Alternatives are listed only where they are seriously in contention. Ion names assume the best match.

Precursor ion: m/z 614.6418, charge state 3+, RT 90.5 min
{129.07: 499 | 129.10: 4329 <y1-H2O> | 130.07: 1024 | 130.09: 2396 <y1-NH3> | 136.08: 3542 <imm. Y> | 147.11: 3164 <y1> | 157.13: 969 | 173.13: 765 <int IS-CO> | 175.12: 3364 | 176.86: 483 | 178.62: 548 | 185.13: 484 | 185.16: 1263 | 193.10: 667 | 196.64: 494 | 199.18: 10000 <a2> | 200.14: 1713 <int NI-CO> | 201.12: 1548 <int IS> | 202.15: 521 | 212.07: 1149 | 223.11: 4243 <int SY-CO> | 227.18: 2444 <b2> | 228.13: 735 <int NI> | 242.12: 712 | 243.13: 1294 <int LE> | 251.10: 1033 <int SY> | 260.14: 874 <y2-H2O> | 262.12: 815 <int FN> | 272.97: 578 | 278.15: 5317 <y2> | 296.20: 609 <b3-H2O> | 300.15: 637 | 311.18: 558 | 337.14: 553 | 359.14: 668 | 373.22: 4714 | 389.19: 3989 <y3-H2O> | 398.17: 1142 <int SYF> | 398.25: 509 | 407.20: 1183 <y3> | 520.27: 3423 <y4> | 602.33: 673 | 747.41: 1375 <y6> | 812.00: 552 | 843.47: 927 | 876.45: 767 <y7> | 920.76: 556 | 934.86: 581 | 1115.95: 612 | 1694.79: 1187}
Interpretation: IISYFNNNENILEMK
Posterior probability: 99%
Other candidates: nothing close
Modifications: none; Error: +0.3 ppm; Share of listed intensity explained: 69%; Bonds covered: 7 of 14; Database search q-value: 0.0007; Taxon: Priestia megaterium; Observed mass: 1840.904 Da

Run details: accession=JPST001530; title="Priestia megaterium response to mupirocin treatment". The analysed material came from Priestia megaterium NBRC 15308 = ATCC 14581. The sample: strain: NBRC 15308 (ATCC 14581). The peptides result from digestion with trypsin. Mass spectrometer: Q Exactive.